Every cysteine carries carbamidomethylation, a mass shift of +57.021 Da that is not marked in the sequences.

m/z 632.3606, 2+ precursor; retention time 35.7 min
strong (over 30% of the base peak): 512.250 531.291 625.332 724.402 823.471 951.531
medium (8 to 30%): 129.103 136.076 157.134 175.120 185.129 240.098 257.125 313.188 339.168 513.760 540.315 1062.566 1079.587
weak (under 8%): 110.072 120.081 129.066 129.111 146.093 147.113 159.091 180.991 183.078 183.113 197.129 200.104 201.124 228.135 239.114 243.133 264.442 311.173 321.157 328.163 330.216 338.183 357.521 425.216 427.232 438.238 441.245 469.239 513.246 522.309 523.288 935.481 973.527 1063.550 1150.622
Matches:
- LAQQVVLSSYR, 0.99
Modified residues: none
Molecular formula: C56H94N16O17
Monoisotopic mass: 1262.6983 Da
Mass error: +6.6 ppm
Protein's organism: Homo sapiens
Order not shown by the fragments: none
Identified fragments: 136.076 imm. Y, 157.134 a2, 175.120 y1, 183.113 internal LS-H2O, 185.129 b2, 200.104 internal AQ, 201.124 internal LS, 228.135 internal QV, 257.125 internal QQ, 313.188 b3, 321.157 y2-NH3, 328.163 internal AQQ, 338.183 y2, 425.216 y3, 427.232 internal AQQV, 441.245 b4, 512.250 y4, 522.309 b5-H2O, 523.288 b5-NH3, 531.291 y9-H2O^2, 540.315 b5, 625.332 y5, 724.402 y6, 823.471 y7, 951.531 y8, 1062.566 y9-NH3, 1079.587 y9, 1150.622 y10

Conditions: Material from Homo sapiens was analysed. The spectra were recorded with HCD fragmentation.